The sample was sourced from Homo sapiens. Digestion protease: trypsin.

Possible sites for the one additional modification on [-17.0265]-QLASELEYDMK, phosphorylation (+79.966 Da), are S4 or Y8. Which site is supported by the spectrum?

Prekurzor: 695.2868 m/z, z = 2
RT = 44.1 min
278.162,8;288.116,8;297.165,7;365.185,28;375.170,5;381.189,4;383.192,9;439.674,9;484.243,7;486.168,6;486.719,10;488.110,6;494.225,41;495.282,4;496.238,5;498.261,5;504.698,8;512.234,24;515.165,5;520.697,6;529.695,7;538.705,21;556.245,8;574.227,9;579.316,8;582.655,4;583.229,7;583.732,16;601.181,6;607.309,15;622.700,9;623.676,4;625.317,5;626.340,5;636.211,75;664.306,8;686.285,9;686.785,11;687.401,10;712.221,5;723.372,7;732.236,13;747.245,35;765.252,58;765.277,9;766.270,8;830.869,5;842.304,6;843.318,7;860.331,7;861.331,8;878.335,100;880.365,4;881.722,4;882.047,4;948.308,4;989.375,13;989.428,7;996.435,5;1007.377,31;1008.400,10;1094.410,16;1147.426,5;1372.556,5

The residue carrying it is Y8: [-17.0265]-QLASELEY[+79.9663]DMK. Ion(s) y4 at 636.211, y5 at 765.252 and y6 at 878.335: match for Y8, no match for S4.

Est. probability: 0.99
Fragment assignments:
mz,ion
365.185,b4-H2O
375.170,y3-H2O
383.192,b4
439.674,y6++
484.243,a5
488.110,internal EY[+79.9663]D
494.225,b5-H2O
512.234,b5
538.705,y8-H2O++
574.227,y9-H2O++
583.229,y9++
607.309,b6-H2O
625.317,b6
636.211,y4
686.285,precursor-H2O++
686.785,precursor-H2O++ iso1
747.245,y5-H2O
765.252,y5
860.331,y6-H2O
878.335,y6
989.375,y7-H2O
1007.377,y7
1094.410,y8
1147.426,y9-H2O